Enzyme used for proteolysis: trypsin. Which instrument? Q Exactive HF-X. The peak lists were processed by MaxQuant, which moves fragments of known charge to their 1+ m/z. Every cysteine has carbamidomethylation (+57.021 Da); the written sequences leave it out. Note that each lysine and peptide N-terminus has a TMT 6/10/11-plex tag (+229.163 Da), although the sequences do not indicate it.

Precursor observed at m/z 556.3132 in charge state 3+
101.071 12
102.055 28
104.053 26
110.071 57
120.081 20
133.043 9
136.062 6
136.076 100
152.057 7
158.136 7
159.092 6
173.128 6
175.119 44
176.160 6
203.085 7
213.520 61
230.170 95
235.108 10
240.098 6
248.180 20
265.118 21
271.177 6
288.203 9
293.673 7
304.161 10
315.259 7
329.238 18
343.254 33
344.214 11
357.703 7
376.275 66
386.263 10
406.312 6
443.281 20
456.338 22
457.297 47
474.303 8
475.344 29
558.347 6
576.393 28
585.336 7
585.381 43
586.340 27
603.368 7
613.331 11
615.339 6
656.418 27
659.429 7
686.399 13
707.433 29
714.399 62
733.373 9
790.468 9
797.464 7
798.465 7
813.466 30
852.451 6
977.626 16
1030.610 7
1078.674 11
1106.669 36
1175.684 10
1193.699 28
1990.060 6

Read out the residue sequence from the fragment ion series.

Precursor record: m/z 556.3132 | charge 3+ | neutral mass 1665.918 Da.

y ions: C-terminus first, starting mass water plus a proton (19.018):
y1 376.275: +357.257 = K(+229.16)
y2 475.344: +99.069 = V
y3 576.393: +101.049 = T
y4 707.433: +131.040 = M
MH+ minus the last y ion: 959.49 = an unread stretch

The b series goes from the N-terminus, and its starting value is a proton (1.007):
b1 329.238: +328.231 = V with the terminal +229.16
b2 457.297: +128.059 = Q
b3 586.340: +129.043 = E
b4 714.399: +128.059 = Q
b5 813.466: +99.067 = V

Between the cleavages of b 813.466 and y 707.433, by the precursor mass: 147.03 = M(+15.99)

The peptide matched here is VQEQVM[Oxidation]MTVK; its mass is calculated as 1665.920 Da.

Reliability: 0.98
Matched peaks: imm(Q) 101.071 | imm(E) 102.055 | imm(M) 104.053 | intact tag 230.170 | b1 329.238 | y1 376.275 | b2 457.297 | y2 475.344 | a3 558.347 | y3 576.393 | b3 586.340 | a4 686.399 | y4 707.433 | b4 714.399 | y5-CH4SO 790.468 | b5 813.466